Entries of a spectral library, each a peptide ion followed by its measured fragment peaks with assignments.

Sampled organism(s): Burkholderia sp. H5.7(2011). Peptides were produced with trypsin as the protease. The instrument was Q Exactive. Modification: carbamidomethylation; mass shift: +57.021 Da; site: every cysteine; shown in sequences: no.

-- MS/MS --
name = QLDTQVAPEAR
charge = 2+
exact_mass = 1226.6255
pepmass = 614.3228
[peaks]
[86.0971,16] imm. L/I,[101.0715,19] a1,[120.0809,9],[129.1024,13],
[175.1195,35] y1,[189.0877,8] int. DT-CO,[196.1449,24],[197.1286,40],
[207.8991,9],[214.1552,51] a2,[217.0807,9] int. DT,[224.1396,17] b2-H2O,
[225.1231,19] b2-NH3,[230.1131,13] int. TQ,[242.1501,12] b2,[246.1562,47] y2,
[288.2032,57],[339.1664,20] b3-H2O,[340.1499,16] b3-NH3,[357.1788,8] b3,
[423.1865,18],[440.2136,14] b4-H2O,[441.2005,27] b4-NH3,[455.2269,13] y4-NH3,
[458.2285,8] b4,[472.2520,77] y4,[543.2896,100] y5,[551.2492,13],
[568.2733,10] b5-H2O,[569.2583,11] b5-NH3,[596.3098,14],[605.3146,47] prec-H2O++,
[642.3582,80] y6,[668.3360,8],[684.3187,9],[753.3920,9] y7-NH3,
[770.4158,33] y7,[799.3502,10],[871.4641,37] y8,[986.4925,72] y9
Estimated confidence: 0.99

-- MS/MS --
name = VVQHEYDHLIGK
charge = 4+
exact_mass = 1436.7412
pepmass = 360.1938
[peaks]
[110.0718,100] imm. H,[117.1028,23],[120.0811,21],[129.1026,60] y1-H2O,
[130.0866,27] y1-NH3,[136.0759,9] imm. Y,[147.1132,29] y1,[171.1495,44] a2,
[175.1195,13],[186.1240,19] y2-H2O,[204.1346,71] y2,[211.1083,13],
[221.1039,17],[221.1292,19],[228.1346,12] y6+++,[236.6476,13],
[249.0982,25] int. HE-H2O,[267.1084,12] int. HE,[284.1848,12] y5++,[317.2193,35] y3,
[341.6334,14],[378.1406,9],[383.1536,14],[396.6566,16],
[397.1521,18],[407.8718,20],[408.2036,35],[430.3036,18] y4,
[441.1993,9],[455.1956,13],[472.2881,25],[522.2691,17],
[545.1984,14] int. HEYD,[556.2809,27] y9++,[567.3632,9] y5,[611.8051,11],
[655.2499,11],[656.2355,17],[682.2594,14],[793.2963,14]
Estimated confidence: 0.98